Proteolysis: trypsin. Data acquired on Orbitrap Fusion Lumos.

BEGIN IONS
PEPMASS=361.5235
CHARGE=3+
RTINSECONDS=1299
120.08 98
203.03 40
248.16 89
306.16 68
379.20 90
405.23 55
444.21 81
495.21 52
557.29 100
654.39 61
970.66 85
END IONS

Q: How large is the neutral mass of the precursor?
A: That works out to 1081.549 Da: (m/z − 1.00728) × 3.

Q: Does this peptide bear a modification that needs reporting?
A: None.

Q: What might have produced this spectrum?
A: KEADLFMTK (99%)

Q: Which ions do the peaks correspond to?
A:
120.08: Imm-F
248.16: y2
379.20: y3
444.21: b4
557.29: b5